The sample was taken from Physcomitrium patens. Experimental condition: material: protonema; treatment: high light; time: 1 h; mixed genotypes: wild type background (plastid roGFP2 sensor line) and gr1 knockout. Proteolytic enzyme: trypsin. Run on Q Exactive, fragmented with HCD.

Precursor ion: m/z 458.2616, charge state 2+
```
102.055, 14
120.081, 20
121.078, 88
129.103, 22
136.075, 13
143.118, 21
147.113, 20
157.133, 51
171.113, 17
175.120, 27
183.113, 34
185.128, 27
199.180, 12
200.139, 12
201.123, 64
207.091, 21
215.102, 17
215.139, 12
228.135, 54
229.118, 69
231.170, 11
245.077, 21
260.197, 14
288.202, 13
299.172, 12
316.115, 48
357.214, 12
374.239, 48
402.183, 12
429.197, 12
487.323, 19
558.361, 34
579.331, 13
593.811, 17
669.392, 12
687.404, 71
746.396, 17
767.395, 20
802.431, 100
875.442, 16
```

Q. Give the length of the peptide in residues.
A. Length: 8 residues.

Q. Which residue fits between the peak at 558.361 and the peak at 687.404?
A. The difference is 129.043, which corresponds to glutamate (E), residue mass 129.043.

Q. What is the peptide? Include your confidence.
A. IDEAINLK
Confidence: confident
Next best: none in contention

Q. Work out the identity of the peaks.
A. immonium E (102.055), y1-H2O (129.103), y1 (147.113), AI-CO internal (157.133), AI internal (185.128), IN-CO internal (200.139), a2 (201.123), IN internal (228.135), b2 (229.118), DE internal (245.077), y2 (260.197), AIN internal (299.172), DEA internal (316.115), y3-NH3 (357.214), y3 (374.239), b4 (429.197), y4 (487.323), y5 (558.361), y6-H2O (669.392), y6 (687.404), y7 (802.431)

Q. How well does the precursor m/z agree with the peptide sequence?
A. Calculated m/z: 458.2609; error: +1.5 ppm.

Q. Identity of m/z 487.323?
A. m/z 487.323, ion y4, the last 4 residues (INLK), charge 1+.

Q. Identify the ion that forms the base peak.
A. The m/z 802.431 peak is y7, meaning the last 7 residues (DEAINLK), charge 1+.